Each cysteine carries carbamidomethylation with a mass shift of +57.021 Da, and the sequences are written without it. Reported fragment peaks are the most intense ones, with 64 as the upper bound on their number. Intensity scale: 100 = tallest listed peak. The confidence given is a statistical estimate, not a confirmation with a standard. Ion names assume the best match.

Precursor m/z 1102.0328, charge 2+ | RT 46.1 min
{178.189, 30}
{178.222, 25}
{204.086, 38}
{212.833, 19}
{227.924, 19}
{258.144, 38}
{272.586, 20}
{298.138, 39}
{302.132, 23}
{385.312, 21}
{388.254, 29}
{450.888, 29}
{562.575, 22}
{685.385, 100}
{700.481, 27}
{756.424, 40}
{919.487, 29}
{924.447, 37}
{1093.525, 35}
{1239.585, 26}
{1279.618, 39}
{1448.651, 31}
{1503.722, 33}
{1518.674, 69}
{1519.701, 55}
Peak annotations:
685.385  y6
1518.674  b13
756.424  y7
1279.618  y11
298.138  int(APE)
258.144  y2-17
924.447  b8
1093.525  precursor-17^2+
1503.722  y13
919.487  y8
388.254  y3
Interpretation: AEKELESHSSWYAPEALQK - 90%
Chemical formula: C98H147N25O33
Theoretical neutral mass: 2202.0593 Da
Matched intensity: 56%
Backbone bonds with an ion: 6 of 18
Measured neutral mass: 2202.051 Da
Order not shown by the fragments: A1-E6, S7-H8, S9-W11, P14-A16, L17-K19

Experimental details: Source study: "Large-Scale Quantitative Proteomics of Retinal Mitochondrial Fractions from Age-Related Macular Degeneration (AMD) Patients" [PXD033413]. The sample analysed here came from Homo sapiens. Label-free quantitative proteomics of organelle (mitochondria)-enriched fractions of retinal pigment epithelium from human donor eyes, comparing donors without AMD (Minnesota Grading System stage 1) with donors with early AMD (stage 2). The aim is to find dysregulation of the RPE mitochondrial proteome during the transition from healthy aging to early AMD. Recorded for this sample: material: retinal pigment epithelium, organelle-enriched fraction; clinical group: no AMD (Minnesota Grading System stage 1). Protease: trypsin. MS/MS acquired on Orbitrap Fusion Lumos.